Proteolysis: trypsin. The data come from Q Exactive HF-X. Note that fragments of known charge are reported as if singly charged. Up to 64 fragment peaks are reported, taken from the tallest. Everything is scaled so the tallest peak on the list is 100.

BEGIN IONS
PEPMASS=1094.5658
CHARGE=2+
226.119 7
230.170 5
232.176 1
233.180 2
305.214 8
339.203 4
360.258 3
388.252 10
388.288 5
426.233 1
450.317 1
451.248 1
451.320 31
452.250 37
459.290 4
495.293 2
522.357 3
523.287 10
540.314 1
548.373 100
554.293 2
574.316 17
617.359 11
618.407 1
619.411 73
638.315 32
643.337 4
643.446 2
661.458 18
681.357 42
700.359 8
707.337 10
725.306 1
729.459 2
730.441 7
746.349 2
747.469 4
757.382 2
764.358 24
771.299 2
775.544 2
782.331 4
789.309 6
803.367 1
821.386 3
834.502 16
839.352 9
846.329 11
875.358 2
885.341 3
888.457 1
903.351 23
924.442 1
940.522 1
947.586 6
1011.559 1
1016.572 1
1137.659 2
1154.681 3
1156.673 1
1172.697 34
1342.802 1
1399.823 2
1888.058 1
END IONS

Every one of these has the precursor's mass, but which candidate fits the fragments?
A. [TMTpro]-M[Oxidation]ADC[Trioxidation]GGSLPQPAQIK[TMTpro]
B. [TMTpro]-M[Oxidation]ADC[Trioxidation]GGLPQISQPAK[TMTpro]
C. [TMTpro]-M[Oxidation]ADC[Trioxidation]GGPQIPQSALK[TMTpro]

Answer: B
How many b and y ions match? 9 for A, 15 for B and 10 for C.

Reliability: 0.90
Marked peaks:
m/z 226.119: internal PQ
m/z 305.214: whole tag
m/z 339.203: internal LPQ
m/z 426.233: internal PQIS
m/z 451.320: y1
m/z 452.250: b1
m/z 459.290: b2-CH4SO
m/z 495.293: a2
m/z 522.357: y2
m/z 523.287: b2
m/z 554.293: internal PQISQ
m/z 574.316: b3-CH4SO
m/z 619.411: y3
m/z 638.315: b3
m/z 725.306: b4-CH4SO
m/z 729.459: y4-H2O
m/z 730.441: y4-NH3
m/z 747.469: y4
m/z 771.299: b4-H2O
m/z 782.331: b5-CH4SO
m/z 789.309: b4
m/z 834.502: y5
m/z 839.352: b6-CH4SO
m/z 846.329: b5
m/z 875.358: a6
m/z 885.341: b6-H2O
m/z 903.351: b6
m/z 947.586: y6
m/z 1154.681: y8-H2O
m/z 1172.697: y8
m/z 1342.802: y10
m/z 1399.823: y11